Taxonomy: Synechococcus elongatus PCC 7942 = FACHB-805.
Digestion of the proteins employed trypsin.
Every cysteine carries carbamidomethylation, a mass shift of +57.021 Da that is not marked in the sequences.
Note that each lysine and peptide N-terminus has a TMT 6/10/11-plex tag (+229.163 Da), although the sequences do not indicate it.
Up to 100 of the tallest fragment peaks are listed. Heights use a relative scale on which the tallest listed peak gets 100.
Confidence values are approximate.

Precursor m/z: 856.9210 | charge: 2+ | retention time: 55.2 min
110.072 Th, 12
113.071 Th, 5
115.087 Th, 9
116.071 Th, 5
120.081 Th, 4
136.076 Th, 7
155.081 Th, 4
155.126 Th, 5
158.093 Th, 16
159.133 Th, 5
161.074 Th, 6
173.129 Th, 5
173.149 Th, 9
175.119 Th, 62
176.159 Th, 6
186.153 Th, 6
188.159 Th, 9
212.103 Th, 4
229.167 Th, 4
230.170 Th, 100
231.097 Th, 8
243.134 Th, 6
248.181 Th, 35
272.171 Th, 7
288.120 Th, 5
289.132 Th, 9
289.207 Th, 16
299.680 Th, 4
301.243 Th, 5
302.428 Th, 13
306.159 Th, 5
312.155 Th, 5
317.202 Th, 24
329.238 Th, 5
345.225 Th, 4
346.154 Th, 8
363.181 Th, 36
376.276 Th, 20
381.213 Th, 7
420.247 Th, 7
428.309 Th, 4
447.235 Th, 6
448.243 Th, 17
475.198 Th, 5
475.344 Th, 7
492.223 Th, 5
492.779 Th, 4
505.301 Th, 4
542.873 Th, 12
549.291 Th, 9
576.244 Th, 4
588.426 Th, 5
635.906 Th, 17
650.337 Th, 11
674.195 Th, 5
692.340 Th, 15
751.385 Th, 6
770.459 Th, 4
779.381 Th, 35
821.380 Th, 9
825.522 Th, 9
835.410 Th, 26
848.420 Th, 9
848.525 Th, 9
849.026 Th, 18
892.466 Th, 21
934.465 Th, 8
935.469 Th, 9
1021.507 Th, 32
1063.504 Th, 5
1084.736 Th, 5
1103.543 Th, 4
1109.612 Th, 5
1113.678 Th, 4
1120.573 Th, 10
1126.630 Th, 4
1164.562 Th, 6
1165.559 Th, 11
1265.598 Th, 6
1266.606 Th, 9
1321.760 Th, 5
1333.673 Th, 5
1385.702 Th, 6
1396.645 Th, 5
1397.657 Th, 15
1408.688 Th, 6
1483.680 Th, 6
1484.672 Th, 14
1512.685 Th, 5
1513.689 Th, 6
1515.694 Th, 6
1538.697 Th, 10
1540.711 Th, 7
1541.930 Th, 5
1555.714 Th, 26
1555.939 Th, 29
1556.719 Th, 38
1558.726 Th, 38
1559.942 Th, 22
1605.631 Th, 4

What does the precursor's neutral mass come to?
Evaluating 2 × (m/z − 1.00728) gives 1711.827 Da.

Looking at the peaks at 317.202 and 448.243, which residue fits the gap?
The difference is 131.041, which corresponds to methionine (M), residue mass 131.040.

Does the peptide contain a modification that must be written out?
Nope.

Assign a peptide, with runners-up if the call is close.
{"SMTTELEVTEGMR": "99%"}

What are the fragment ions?
158.093: y1-NH3+
175.119: y1+
230.170: tag ion
288.120: internal TEG
289.132: y2-NH3+
289.207: a1+
306.159: y2+
317.202: b1+
346.154: y3-NH3+
363.181: y3+
420.247: a2+
448.243: b2+
475.198: y4-NH3+
492.223: y4+
549.291: b3+
576.244: y5-NH3+
650.337: b4+
692.340: y6+
751.385: a5+
779.381: b5+
821.380: y7+
892.466: b6+
934.465: y8+
935.469: y8+ 13C
1021.507: b7+
1063.504: y9+
1120.573: b8+
1164.562: y10+
1265.598: y11+
1396.645: y12+

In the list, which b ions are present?
b1, b2, b3, b4, b5, b6, b7 and b8.